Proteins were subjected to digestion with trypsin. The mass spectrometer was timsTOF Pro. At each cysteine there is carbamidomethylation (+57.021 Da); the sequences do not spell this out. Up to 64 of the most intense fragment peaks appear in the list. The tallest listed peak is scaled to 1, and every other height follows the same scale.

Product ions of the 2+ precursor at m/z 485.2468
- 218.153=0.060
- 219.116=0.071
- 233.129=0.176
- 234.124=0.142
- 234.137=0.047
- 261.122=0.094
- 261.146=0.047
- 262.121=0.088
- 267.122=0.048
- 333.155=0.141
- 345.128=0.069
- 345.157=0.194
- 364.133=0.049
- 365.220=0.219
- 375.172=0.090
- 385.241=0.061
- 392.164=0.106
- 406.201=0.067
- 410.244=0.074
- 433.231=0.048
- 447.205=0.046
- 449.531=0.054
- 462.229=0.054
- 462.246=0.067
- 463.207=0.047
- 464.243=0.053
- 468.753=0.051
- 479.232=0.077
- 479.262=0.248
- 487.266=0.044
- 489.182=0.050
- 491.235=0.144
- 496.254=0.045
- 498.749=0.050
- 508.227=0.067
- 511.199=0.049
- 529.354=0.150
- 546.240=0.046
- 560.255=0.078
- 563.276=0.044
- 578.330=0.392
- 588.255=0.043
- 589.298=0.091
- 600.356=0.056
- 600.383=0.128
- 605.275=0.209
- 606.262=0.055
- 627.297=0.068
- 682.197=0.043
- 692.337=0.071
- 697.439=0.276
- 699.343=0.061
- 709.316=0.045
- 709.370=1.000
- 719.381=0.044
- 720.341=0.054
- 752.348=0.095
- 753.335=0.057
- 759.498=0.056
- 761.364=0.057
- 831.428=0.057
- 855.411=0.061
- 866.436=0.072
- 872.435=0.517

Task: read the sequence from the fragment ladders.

With a charge of 2+, the precursor at m/z 485.2468 amounts to 968.479 Da as a neutral molecule.

y series (read from the C-terminus; start 19.018, water plus a proton):
y2 218.153: +199.135 = a mass that would fit A + K
y3 365.220: +147.067 = F
y4 479.262: +114.042 = N
y5 578.330: +99.068 = V
y6 709.370: +131.040 = M
y7 872.435: +163.065 = Y
Gap between the last y ion and the whole peptide (MH+): 97.05 = P

b series, reading in from the N-terminus, initial value a proton (1.007):
b2 261.122: +260.115 = a mass that would fit L/I + M(+15.99), or P + Y
b3 392.164: +131.042 = M
b4 491.235: +99.071 = V
b5 605.275: +114.040 = N
b6 752.348: +147.073 = F
Step from the last b ion to MH+ less water: 199.13 = a mass that would fit A + K

Putting the steps together: PYMVNF<199.135>. This is not a full sequence.

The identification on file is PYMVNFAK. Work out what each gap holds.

199.135: AK, 199.132 by calculation
The peptide's calculated mass is 968.479 Da.

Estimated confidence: 99%
Fragment assignments:
- y2+, 218.153
- a2+, 233.129
- internal NF-CO, 234.124
- b2+, 261.122
- internal NF, 262.121
- internal NFA, 333.155
- internal MVN, 345.157
- y3+, 365.220
- b3+, 392.164
- y4+, 479.262
- b4+, 491.235
- y5+, 578.330
- b5-NH3+, 588.255
- b5+, 605.275
- y6+, 709.370
- b6+, 752.348
- y7-NH3+, 855.411
- y7+, 872.435